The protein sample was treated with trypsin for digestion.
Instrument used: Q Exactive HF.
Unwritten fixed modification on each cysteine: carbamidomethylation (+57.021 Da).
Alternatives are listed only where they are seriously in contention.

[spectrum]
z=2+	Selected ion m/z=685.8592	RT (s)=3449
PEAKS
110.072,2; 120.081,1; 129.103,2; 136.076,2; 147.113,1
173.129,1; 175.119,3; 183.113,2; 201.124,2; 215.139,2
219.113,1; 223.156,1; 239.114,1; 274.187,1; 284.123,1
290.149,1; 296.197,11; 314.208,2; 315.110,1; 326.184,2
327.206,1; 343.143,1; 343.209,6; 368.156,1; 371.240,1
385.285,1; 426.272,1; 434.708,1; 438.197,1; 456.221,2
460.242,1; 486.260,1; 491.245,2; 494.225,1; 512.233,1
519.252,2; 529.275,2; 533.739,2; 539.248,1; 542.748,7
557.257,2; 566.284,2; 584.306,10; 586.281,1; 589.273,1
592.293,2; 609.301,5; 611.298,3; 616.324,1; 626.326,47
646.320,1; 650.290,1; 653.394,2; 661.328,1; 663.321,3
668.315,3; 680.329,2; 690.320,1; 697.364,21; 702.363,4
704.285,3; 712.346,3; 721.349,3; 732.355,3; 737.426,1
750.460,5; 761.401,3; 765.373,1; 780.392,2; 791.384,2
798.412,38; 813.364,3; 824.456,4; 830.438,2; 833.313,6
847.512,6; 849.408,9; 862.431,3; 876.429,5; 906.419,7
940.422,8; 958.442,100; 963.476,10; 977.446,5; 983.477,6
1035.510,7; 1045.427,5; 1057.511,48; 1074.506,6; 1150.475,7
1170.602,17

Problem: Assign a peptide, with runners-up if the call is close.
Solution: VTLVCTAPGEPAR
Chance of being right: 99%

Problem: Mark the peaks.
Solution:
958.442,y9
1057.511,y10
626.326,y6
798.412,y8
697.364,y7
1170.602,y11
296.197,b3-H2O
343.209,y3
609.301,y6-NH3
175.119,y1
314.208,b3
326.184,y3-NH3
201.124,b2
529.275,y5
183.113,b2-H2O
215.139,internal TL
284.123,internal PGE
173.129,a2

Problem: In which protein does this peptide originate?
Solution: Putative transmembrane protein (BN1205_044900, B9PU35, Toxoplasma gondii), residues 404 to 416.